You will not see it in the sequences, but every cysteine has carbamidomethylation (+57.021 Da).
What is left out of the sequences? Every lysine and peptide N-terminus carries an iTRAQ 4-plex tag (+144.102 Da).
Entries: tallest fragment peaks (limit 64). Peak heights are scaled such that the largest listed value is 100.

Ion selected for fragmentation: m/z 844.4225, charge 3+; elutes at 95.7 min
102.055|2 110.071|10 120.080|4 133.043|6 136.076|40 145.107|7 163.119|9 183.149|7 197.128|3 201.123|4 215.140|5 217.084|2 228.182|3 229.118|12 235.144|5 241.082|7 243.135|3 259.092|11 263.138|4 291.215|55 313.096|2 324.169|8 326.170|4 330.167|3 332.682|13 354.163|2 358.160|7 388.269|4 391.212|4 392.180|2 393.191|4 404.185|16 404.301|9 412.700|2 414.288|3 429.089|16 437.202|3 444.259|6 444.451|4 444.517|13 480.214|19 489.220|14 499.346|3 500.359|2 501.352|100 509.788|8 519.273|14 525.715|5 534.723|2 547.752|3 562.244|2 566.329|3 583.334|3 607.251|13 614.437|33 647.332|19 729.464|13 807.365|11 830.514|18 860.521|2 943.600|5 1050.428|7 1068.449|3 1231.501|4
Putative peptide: M(+15.99)VQQCCTYVEEITDLPIK
Posterior probability: 99%
PTMs: oxidation on M1
Elemental formula: C103[13C]6H179N25[15N]2O35S3
Calculated monoisotopic mass: 2530.2361 Da
Precursor mass error: +3.8 ppm
Protein: 26S proteasome non-ATPase regulatory subunit 12 (PSMD12, O00232)
Protein positions: 104-121
Neutral mass: 2530.246 Da
Stretches of unproven order: M1-V2, C6-T7, V9-E11
Ion assignments:
102.055|2(E immonium) 110.071|10(unassigned) 120.080|4(unassigned) 133.043|6(C(cam) immonium) 136.076|40(Y immonium) 145.107|7(unassigned) 163.119|9(unassigned) 183.149|7(unassigned) 197.128|3(internal IT-H2O) 201.123|4(internal VE-CO) 215.140|5(internal IT) 217.084|2(internal TD) 228.182|3(unassigned) 229.118|12(internal VE) 235.144|5(internal YV-CO) 241.082|7(internal EE-H2O) 243.135|3(internal EI) 259.092|11(internal EE) 263.138|4(internal YV) 291.215|55(y1) 313.096|2(unassigned) 324.169|8(unassigned) 326.170|4(internal DLP) 330.167|3(internal ITD) 332.682|13(unassigned) 354.163|2(unassigned) 358.160|7(internal VEE) 388.269|4(unassigned) 391.212|4(b2) 392.180|2(internal YVE) 393.191|4(unassigned) 404.185|16(unassigned) 404.301|9(y2) 412.700|2(unassigned) 414.288|3(unassigned) 429.089|16(unassigned) 437.202|3(unassigned) 444.259|6(unassigned) 444.451|4(unassigned) 444.517|13(unassigned) 480.214|19(unassigned) 489.220|14(unassigned) 499.346|3(unassigned) 500.359|2(unassigned) 501.352|100(y3) 509.788|8(unassigned) 519.273|14(b3) 525.715|5(unassigned) 534.723|2(unassigned) 547.752|3(unassigned) 562.244|2(unassigned) 566.329|3(unassigned) 583.334|3(b4-CH4SO) 607.251|13(unassigned) 614.437|33(y4) 647.332|19(b4) 729.464|13(y5) 807.365|11(b5) 830.514|18(y6) 860.521|2(unassigned) 943.600|5(y7) 1050.428|7(b7-H2O) 1068.449|3(b7) 1231.501|4(b8)

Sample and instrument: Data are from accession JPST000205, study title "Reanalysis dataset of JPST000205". Sample origin: Homo sapiens. Recorded for this sample: strain: HCT116; material: cells; health: colorectal cancer; itraq mix: metastatic clone (116, 117) vs non-metastatic parent clone (114, 115). Protease used: trypsin. Instrument: LTQ Orbitrap Velos.